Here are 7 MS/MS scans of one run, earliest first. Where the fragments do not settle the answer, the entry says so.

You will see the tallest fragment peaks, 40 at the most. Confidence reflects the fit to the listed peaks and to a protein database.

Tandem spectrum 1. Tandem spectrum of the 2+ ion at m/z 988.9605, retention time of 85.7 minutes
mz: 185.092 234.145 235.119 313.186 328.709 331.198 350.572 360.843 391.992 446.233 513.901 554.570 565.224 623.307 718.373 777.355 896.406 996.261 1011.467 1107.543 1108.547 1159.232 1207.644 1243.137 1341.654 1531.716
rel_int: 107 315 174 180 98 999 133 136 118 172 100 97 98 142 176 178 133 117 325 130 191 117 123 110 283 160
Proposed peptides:
  DTYGGAAPHGGGAFSGKDPSK (fairly confident, 90%)
Calculated monoisotopic mass: 1975.9024 Da
Precursor error: +2.0 ppm
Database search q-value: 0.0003
Residues the ladder does not order: D1-A6, P8-H9, G10-F14, S15-D18, S20-K21
Peak annotations: 185.092 -> int. PS; 234.145 -> y2; 235.119 -> int. PH; 313.186 -> y3-H2O; 331.198 -> y3; 565.224 -> b6; 718.373 -> y7; 1107.543 -> y12; 1341.654 -> y14

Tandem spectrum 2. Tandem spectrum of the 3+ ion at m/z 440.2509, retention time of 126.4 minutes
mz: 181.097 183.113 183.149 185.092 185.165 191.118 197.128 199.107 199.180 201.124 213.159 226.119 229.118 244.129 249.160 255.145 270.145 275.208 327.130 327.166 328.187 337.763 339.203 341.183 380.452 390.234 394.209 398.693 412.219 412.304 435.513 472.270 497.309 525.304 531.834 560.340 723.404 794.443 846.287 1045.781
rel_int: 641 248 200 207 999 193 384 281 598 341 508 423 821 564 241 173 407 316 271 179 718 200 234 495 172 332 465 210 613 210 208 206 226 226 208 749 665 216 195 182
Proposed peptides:
  PTAAALAYGLDKK (confident, 99%)
Calculated monoisotopic mass: 1317.7293 Da
Precursor error: +1.2 ppm
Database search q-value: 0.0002
Residues the ladder does not order: P1-T2, G9-L10
Peak annotations: 181.097 -> b2-H2O; 199.107 -> b2; 226.119 -> int. TAA-H2O; 244.129 -> int. TAA; 270.145 -> b3; 275.208 -> y2; 341.183 -> b4; 390.234 -> y3; 394.209 -> b5-H2O; 412.219 -> b5; 497.309 -> a6; 525.304 -> b6; 560.340 -> y5; 723.404 -> y6; 794.443 -> y7

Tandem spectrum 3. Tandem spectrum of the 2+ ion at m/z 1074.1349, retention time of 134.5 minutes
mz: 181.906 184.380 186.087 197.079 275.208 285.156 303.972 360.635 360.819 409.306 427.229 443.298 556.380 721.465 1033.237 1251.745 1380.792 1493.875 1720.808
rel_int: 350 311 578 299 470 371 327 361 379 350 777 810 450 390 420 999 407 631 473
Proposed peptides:
  GQVAAIIIEPVAGNTGVIPAKK picked at isotope +1 (fairly confident, 90%)
Calculated monoisotopic mass: 2145.2521 Da
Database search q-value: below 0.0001
Residues the ladder does not order: G1-Q2, P10-V17, P19-A20
Peak annotations: 186.087 -> b2; 275.208 -> y2; 285.156 -> b3; 427.229 -> b5; 443.298 -> y4; 556.380 -> y5; 1251.745 -> y13; 1380.792 -> y14; 1493.875 -> y15

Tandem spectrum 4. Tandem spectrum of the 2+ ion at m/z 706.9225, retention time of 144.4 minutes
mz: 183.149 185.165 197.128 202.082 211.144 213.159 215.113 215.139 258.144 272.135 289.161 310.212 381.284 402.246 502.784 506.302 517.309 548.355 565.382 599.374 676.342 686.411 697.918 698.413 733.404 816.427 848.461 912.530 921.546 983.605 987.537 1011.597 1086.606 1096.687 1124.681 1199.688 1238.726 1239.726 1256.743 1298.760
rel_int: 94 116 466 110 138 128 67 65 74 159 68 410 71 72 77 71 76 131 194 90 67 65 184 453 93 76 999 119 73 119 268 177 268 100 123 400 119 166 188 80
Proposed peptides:
  PVLVRPSYVLGGR (confident, 99%)
Calculated monoisotopic mass: 1411.8300 Da
Precursor error: +0.3 ppm
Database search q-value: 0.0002
Residues the ladder does not order: P1-V2, P6-Y8
Peak annotations: 185.165 -> int. VL-CO; 197.128 -> b2; 213.159 -> int. VL; 215.113 -> y2-NH3; 272.135 -> y3-NH3; 289.161 -> y3; 310.212 -> b3; 402.246 -> y4; 502.784 -> y9++; 506.302 -> b9++; 548.355 -> b5-NH3; 565.382 -> b5; 697.918 -> precursor-H2O++; 698.413 -> precursor-NH3++; 733.404 -> y7-H2O; 848.461 -> y8; 912.530 -> b8; 983.605 -> a9; 987.537 -> y9-NH3; 1011.597 -> b9; 1086.606 -> y10-NH3; 1096.687 -> a10; 1124.681 -> b10; 1199.688 -> y11-NH3; 1238.726 -> b12; 1239.726 -> b12 13C; 1298.760 -> y12-NH3

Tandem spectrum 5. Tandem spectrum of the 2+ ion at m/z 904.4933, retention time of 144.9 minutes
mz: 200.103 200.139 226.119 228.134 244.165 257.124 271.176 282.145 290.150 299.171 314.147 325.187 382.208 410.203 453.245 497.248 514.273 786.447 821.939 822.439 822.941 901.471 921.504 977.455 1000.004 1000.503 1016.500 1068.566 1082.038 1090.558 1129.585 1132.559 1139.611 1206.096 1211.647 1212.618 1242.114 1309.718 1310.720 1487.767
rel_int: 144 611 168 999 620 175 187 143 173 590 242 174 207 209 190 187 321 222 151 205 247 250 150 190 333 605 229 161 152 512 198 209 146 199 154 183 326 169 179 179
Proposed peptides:
  LGGAQAVAAFAYGTATIPK picked at isotope +1 (fairly confident, 90%)
Calculated monoisotopic mass: 1805.9676 Da
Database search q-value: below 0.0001
Residues the ladder does not order: L1-G3, Q5-A6, V7-A8, A11-I17, P18-K19
Peak annotations: 200.139 -> a3; 228.134 -> b3; 244.165 -> y2; 257.124 -> int. GAQ; 271.176 -> a4; 290.150 -> int. AAF; 299.171 -> b4; 314.147 -> int. GGAQ; 410.203 -> b5-NH3; 921.504 -> y9; 1068.566 -> y10; 1139.611 -> y11; 1309.718 -> y13; 1310.720 -> y13 13C

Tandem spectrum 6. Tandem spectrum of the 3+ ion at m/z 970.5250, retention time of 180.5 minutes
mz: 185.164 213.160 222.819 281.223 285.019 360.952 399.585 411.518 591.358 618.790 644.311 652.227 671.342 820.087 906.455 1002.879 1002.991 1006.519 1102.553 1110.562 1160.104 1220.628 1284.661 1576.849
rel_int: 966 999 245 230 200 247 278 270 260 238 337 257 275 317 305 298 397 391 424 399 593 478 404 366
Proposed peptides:
  VLLQHVGFRPADKEALEQQILAALGGN and a sodium ion in place of a proton (+21.982 Da), position not fixed by the fragments (tentative, 40%)
Peak annotations: 185.164 -> a2; 213.160 -> b2; 591.358 -> b5; 1110.562 -> y21++; 1160.104 -> y22++; 1576.849 -> y15

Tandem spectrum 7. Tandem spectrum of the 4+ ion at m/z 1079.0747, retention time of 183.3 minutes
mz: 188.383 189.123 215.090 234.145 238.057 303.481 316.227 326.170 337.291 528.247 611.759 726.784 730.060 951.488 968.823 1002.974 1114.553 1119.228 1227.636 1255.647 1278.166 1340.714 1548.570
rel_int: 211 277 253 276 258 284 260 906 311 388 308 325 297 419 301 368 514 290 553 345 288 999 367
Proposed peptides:
  RPVPVEGSEYILPIDMAIISIGNGPNPLIHQTTPDIEVSK picked at isotope +3 (doubtful, 35%)
  RPVPVEGSEYILPIDMAIISIGN(deam)GPNPLIHQTTPDIEVSK picked at isotope +2 (doubtful, 20%)
The 1 Da shift has two readings: isotope or deamidation.
Peak annotations (best match): 234.145 -> y2; 326.170 -> int. PVE; 528.247 -> int. PIDMA; 951.488 -> b9; 1114.553 -> b10; 1227.636 -> b11; 1340.714 -> b12

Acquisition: The sample derives from Chlorobaculum tepidum TLS. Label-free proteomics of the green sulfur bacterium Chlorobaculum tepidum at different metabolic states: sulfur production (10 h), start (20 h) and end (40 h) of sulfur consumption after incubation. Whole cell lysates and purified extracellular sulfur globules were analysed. The sample: material: whole cell lysate; time: 40 hours post incubation. Protease: trypsin. Fragmentation method: HCD.